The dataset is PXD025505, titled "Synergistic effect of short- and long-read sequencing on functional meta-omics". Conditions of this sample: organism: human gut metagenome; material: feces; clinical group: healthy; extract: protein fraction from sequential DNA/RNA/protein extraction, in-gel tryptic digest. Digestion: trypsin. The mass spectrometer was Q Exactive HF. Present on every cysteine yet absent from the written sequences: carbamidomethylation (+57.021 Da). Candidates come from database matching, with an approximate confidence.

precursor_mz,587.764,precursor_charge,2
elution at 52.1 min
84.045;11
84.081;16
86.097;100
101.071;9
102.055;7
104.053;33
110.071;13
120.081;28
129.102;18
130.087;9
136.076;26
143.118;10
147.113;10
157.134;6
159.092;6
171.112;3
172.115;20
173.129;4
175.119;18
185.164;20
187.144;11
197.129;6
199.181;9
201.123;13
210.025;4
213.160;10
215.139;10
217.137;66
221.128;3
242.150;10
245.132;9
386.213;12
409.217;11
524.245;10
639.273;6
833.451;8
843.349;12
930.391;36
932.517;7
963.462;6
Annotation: y1 +R = 175.119 | y3 +AY = 409.217 | y4 +D = 524.245 | y5 +D = 639.273 | y8 +SGF = 930.391 | b2 +ML = 245.132 | a2 = 217.137 | internal-LS-28 = 173.129 | internal-LS = 201.123 | Imm-L/I = 86.097 | Imm-M = 104.053 | Imm-F = 120.081 | Imm-Y = 136.076
Hits:
1. MLSGFDDAYR (probable, 90%)
2. MLSGFDDSFR (outside chance, 10%)
Mods: none | Formula: C51H75N13O17S | Calculated monoisotopic mass: 1173.5125 Da | Backbone bonds with an ion: 5 of 9 | Precursor neutral mass: 1173.513 Da | Stretches of unproven order: M1-L2, S3-F5, A8-Y9